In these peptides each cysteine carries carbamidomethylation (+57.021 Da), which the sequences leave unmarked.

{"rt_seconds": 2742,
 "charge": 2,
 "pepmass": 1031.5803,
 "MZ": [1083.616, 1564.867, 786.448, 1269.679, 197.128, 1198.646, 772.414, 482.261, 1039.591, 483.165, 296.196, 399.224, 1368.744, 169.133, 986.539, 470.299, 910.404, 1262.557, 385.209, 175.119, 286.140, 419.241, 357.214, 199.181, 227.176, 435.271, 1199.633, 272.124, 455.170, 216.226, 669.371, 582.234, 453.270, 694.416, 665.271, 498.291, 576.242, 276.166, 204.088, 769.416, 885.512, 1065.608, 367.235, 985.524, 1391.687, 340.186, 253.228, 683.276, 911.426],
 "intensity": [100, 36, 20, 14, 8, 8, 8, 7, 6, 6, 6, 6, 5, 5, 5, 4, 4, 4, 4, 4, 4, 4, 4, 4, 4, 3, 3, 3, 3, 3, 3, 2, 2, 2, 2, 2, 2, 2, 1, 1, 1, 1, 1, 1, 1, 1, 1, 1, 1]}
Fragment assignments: 175.119 y1, 276.166 y2, 786.448 y7, 885.512 y8, 1083.616 y10, 1198.646 y11, 1269.679 y12, 1368.744 y13, 1564.867 y15, 227.176 b2, 399.224 b4, 498.291 b5, 694.416 b7, 769.416 y7-NH3, 1065.608 y10-H2O, 199.181 a2, 470.299 a5, 169.133 internal-VP-CO, 197.128 internal-VP, 272.124 internal-GDV, 286.140 internal-LGD, 296.196 internal-VPV, 367.235 internal-PVVA, 385.209 internal-LGDV, 482.261 internal-PVVAD
Hits:
1. LLGDVPVVADPTVPNVTVTR (confidence 99%)
Molecular formula: C92H156N24O29; Precursor error: -0.5 ppm; Cleavages seen: 11 of 19; Organism: Mus musculus

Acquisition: Source species: Mus musculus. The study asks whether intra-articular senolytic treatment (UBX0101, a p53/MDM2 interaction inhibitor) changes oxidative post-translational modifications (advanced glycation and lipoxidation end products) and protein abundance in knee joint cartilage of young and aged mice with surgically induced osteoarthritis. Young (10 week) and aged (19 month) male mice received anterior cruciate ligament transection and then vehicle or UBX0101 injections, and cartilage proteins were analysed by label-free proteomics. Conditions of this sample: strain: C57BL/6; material: knee joint cartilage; health: osteoarthritis (anterior cruciate ligament transection). Digestion: trypsin. MS instrument: Q Exactive HF.